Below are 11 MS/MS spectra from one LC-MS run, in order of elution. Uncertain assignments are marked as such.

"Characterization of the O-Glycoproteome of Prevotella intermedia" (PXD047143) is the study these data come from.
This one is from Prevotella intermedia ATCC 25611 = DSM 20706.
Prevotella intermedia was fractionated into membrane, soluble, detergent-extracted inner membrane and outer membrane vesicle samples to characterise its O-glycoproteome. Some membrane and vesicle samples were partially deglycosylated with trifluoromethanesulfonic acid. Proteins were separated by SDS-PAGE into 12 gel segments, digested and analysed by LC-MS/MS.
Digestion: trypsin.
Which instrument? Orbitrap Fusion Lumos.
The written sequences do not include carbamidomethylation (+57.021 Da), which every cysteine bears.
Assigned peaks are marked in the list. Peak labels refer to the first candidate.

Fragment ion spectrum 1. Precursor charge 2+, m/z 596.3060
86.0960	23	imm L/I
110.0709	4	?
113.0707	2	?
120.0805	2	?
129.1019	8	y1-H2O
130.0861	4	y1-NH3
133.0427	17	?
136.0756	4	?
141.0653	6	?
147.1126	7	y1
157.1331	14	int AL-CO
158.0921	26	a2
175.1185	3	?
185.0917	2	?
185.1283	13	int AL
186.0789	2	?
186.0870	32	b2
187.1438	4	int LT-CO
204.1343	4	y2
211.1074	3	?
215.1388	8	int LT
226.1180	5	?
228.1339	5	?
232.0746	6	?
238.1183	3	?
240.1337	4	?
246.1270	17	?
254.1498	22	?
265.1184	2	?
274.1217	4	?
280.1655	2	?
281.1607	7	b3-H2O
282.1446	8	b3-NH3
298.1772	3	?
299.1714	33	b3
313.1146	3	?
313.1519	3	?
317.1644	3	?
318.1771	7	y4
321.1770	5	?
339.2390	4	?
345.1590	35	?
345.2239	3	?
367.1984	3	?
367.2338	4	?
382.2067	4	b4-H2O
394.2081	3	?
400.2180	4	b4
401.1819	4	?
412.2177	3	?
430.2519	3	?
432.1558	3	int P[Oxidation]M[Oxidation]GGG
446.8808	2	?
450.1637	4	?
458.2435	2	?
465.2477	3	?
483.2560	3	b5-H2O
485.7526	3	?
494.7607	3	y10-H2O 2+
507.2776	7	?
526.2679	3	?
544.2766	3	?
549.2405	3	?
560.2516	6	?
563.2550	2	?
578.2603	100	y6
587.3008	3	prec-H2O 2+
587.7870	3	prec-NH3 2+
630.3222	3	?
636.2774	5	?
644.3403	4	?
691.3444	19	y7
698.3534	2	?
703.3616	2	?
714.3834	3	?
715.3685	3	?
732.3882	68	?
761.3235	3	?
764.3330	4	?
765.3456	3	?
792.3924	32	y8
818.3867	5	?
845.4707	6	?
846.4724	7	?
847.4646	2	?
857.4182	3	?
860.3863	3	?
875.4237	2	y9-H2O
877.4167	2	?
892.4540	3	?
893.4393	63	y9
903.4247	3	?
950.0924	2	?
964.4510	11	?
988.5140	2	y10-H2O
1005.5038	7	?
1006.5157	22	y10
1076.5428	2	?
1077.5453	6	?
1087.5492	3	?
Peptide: NALTTLP[Oxidation]M[Oxidation]GGGK
Confidence in the match: highly likely, 90%
PTMs: oxidation on P7 and oxidation on M8
Cleavages seen: 8 of 11

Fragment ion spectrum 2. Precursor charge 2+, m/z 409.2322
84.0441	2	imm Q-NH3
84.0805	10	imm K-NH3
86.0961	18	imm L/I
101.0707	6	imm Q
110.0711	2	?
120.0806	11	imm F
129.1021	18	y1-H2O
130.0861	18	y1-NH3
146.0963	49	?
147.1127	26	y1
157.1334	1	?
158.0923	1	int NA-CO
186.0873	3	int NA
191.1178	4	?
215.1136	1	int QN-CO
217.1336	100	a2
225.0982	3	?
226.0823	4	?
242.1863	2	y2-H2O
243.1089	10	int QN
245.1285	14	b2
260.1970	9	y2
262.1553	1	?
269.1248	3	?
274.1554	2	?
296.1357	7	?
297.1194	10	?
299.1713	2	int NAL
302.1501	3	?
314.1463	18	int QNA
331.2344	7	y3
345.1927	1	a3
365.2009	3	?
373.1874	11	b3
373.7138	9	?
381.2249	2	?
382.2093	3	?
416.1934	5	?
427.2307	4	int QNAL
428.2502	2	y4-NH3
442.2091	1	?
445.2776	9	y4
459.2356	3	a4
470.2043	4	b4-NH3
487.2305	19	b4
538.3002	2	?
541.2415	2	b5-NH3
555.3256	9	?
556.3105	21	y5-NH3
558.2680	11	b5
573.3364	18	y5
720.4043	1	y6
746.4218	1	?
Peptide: [Delta:H(2)C(2)]-AFQNALK
Confidence in the match: more likely than not, 80%

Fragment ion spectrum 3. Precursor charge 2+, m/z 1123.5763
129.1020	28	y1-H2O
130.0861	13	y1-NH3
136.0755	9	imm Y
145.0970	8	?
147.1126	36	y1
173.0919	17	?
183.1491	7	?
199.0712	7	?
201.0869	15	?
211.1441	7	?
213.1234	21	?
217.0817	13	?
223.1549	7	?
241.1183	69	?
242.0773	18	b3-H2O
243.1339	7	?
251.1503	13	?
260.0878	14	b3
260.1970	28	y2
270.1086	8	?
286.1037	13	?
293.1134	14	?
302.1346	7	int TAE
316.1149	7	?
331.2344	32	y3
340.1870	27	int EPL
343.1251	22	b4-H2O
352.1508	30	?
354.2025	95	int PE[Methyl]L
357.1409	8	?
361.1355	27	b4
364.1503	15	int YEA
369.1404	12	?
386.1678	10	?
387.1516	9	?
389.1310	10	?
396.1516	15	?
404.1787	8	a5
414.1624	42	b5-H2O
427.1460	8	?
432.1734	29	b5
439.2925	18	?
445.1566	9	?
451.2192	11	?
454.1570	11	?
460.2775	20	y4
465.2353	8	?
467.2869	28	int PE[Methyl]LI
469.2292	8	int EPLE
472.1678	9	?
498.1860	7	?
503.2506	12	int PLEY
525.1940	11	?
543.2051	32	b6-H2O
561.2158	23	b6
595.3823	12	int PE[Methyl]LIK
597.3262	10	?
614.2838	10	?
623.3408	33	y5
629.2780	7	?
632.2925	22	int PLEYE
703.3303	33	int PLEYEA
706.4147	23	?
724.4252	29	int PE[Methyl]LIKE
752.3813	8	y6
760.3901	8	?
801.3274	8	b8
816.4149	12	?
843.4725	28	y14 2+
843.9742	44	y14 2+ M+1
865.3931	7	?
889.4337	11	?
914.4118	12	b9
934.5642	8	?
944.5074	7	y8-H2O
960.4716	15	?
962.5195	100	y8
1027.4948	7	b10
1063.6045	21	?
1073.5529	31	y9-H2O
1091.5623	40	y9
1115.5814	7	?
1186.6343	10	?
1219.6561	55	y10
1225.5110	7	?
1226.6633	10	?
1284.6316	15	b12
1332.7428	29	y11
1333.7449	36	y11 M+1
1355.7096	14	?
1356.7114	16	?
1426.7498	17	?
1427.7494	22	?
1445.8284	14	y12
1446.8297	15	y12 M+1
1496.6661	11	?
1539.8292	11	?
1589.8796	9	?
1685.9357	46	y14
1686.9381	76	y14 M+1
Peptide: GSDTAEPE[Methyl]LIKEPLEYEAIK
Confidence in the match: highly likely, 90%
PTMs: methylation on E8
Cleavages seen: 15 of 19

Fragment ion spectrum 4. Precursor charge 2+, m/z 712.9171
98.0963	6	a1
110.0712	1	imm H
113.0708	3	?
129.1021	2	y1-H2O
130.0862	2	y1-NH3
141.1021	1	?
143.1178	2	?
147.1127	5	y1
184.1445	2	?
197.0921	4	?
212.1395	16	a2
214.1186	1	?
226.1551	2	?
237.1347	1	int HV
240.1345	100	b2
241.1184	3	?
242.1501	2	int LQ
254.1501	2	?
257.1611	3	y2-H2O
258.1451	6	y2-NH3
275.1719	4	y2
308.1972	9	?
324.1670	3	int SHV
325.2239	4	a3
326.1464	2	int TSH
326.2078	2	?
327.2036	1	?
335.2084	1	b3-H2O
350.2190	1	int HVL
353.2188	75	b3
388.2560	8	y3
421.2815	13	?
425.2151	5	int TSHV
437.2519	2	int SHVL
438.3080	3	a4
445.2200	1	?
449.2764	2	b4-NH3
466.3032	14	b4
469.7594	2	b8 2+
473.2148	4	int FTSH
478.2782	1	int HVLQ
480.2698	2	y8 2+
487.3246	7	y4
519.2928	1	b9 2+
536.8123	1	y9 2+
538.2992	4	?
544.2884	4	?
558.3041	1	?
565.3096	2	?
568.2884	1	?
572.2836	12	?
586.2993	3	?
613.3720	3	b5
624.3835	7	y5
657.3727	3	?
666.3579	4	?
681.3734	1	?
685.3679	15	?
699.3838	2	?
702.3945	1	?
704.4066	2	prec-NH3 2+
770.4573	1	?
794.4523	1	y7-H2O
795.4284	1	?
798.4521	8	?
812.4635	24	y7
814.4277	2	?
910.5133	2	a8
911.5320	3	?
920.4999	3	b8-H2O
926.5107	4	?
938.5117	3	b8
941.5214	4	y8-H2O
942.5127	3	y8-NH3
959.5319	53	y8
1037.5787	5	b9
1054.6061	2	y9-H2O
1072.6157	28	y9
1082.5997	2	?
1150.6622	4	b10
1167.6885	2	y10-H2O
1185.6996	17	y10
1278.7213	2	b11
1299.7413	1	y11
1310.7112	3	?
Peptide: [Delta:H(2)C(2)]-VNLLFTSHVLQK
Confidence in the match: more likely than not, 80%

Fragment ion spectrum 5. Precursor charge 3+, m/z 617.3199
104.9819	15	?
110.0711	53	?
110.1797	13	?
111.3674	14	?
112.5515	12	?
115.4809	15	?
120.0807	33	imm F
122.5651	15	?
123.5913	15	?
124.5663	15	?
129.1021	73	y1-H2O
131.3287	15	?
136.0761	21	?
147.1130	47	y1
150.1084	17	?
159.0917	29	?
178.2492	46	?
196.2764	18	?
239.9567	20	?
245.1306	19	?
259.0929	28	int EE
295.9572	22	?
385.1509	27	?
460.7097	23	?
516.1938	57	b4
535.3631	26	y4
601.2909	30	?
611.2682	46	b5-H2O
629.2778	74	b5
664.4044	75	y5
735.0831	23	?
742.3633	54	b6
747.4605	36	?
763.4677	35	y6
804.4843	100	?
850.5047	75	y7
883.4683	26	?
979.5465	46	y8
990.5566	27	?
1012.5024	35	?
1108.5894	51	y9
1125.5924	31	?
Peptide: [Acetyl]-DKDDIIEESVEFLKK
Confidence in the match: highly likely, 85%
PTMs: acetylation on the N-terminus
Cleavages seen: 9 of 14

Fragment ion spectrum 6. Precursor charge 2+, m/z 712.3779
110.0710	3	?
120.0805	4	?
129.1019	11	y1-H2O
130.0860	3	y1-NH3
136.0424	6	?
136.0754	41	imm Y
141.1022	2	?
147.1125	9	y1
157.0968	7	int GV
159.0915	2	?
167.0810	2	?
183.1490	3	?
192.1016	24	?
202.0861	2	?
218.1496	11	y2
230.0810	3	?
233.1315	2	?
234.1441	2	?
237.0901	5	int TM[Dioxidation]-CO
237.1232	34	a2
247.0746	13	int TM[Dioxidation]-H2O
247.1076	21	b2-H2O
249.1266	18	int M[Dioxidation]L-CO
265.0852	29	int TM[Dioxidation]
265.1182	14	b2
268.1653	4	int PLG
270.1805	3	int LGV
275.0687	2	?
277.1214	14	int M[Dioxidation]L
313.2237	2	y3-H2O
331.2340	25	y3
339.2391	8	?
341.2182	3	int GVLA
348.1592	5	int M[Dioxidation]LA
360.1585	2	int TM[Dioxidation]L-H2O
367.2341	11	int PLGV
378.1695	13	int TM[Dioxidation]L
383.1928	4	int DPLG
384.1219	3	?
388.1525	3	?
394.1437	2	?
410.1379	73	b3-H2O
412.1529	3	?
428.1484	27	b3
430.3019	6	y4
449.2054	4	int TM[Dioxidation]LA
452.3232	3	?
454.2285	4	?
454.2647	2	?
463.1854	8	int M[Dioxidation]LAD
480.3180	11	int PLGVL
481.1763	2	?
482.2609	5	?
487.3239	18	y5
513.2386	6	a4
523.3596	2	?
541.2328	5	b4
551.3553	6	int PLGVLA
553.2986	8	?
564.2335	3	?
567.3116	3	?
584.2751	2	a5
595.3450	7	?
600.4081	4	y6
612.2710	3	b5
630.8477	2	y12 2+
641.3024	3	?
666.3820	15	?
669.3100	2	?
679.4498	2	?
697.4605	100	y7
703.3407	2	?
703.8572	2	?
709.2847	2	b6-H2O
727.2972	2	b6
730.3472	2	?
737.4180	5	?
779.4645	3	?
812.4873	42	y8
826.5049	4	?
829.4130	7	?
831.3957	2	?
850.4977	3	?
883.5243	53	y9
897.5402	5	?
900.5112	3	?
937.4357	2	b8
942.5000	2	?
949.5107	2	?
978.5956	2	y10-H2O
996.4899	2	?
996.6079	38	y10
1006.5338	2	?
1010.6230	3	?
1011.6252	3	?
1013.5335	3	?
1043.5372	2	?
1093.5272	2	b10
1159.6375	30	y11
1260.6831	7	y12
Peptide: YTM[Dioxidation]LADPLGVLAK
Confidence in the match: highly likely, 90%
PTMs: dioxidation on M3
Cleavages seen: 12 of 12

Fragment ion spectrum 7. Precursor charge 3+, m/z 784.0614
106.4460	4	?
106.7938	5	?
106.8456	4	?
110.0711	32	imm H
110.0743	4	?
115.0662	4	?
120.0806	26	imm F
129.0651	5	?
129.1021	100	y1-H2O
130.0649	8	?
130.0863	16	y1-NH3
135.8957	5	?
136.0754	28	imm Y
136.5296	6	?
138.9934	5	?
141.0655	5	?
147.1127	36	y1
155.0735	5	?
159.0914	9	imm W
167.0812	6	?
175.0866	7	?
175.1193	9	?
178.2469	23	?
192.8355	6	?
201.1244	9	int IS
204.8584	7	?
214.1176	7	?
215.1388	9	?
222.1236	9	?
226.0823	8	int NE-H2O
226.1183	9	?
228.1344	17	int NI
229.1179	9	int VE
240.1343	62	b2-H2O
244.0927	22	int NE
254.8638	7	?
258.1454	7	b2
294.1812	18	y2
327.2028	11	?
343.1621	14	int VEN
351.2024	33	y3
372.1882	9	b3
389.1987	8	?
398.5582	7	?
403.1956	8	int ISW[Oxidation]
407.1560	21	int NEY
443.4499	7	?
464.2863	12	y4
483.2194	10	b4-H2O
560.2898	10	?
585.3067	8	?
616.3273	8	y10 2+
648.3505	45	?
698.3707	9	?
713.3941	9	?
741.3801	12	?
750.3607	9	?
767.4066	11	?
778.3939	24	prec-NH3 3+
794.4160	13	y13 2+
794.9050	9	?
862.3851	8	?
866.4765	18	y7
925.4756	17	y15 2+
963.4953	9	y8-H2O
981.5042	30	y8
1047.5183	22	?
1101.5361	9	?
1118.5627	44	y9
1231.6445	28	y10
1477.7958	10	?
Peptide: EKNEYVENILHDISW[Oxidation]LGFK
Confidence in the match: more likely than not, 70%

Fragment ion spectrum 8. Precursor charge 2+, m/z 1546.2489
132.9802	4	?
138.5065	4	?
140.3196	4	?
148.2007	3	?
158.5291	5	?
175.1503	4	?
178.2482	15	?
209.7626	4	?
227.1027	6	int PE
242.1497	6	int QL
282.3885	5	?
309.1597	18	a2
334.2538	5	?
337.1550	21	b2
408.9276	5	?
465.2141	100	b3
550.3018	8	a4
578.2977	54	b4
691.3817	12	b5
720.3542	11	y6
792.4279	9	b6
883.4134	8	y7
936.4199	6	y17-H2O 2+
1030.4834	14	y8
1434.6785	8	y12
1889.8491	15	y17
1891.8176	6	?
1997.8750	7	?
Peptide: [Delta:H(2)C(2)]-YFQLLTPELAPEGGDASFVFYSEDNKK
Confidence in the match: about even, 40%

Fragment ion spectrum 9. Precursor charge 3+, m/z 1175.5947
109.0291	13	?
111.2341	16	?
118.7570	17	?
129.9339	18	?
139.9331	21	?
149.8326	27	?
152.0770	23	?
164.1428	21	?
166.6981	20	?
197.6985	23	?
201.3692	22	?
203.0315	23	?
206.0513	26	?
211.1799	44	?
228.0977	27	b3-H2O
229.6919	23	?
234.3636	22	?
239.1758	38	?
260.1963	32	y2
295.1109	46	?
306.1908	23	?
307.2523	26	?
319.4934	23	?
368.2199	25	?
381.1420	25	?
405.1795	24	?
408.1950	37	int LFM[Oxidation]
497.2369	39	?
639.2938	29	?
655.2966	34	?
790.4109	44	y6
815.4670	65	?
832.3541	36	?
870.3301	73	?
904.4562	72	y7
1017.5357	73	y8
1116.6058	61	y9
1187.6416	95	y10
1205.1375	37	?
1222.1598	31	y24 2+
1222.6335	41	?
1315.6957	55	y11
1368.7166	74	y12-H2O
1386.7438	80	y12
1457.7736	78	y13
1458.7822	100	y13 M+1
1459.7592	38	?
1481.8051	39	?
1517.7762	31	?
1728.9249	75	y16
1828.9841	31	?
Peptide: SSAQGLFM[Oxidation]LMTN[Deamidated]GIGATVGTLAAQAVINHYTELK
Confidence in the match: highly likely, 90%
PTMs: oxidation on M8 and deamidation on N12
Cleavages seen: 11 of 33

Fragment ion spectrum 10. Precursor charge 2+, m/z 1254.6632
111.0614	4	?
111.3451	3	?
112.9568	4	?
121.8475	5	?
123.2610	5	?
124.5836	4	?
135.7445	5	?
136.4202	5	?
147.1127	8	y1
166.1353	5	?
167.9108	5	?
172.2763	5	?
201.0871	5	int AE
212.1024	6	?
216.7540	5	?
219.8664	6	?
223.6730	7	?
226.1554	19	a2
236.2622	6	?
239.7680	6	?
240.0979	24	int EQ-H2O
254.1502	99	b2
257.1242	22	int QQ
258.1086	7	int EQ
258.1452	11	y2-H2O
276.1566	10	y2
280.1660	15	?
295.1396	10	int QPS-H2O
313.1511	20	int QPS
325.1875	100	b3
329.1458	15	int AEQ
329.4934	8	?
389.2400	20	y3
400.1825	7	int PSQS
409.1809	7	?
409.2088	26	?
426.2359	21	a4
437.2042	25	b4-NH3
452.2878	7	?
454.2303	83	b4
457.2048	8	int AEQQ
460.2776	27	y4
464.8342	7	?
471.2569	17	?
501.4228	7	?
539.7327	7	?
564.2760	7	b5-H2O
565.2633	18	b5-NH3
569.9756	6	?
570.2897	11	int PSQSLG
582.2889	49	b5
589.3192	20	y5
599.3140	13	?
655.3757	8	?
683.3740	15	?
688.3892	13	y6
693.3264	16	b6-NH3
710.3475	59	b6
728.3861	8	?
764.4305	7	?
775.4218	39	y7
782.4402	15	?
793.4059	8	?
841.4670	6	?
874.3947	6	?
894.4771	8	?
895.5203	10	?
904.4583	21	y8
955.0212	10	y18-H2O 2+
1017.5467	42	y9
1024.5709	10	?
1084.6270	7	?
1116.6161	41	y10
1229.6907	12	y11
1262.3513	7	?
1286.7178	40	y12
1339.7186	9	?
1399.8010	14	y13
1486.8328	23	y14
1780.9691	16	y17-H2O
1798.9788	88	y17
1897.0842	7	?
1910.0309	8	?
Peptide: [Delta:H(2)C(2)]-INAEQQPSQSLGIVLESVEALEK
Confidence in the match: highly likely, 90%
PTMs: an acetaldehyde adduct on the N-terminus
Cleavages seen: 19 of 22

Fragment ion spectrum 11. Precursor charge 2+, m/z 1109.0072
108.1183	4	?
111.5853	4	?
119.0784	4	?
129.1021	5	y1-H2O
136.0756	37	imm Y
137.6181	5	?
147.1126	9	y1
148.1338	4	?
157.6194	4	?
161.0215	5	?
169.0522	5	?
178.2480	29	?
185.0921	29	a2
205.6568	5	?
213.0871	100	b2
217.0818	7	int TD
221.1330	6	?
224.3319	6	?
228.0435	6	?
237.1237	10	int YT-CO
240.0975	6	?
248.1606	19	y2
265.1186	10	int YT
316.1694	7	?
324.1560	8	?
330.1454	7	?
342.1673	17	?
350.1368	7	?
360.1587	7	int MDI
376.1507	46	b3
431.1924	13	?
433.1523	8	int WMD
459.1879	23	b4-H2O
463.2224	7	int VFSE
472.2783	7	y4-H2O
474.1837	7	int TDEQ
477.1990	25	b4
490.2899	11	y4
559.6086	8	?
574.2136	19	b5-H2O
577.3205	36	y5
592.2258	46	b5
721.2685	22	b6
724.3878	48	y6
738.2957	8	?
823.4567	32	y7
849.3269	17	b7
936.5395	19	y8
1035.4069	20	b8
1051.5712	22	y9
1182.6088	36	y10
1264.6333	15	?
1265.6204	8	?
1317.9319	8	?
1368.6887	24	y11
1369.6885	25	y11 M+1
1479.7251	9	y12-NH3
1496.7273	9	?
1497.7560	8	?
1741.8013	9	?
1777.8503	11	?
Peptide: [Delta:H(2)C(2)]-ADYTDEQWMDIVFSELTK
Confidence in the match: highly likely, 90%
PTMs: an acetaldehyde adduct on the N-terminus
Cleavages seen: 15 of 17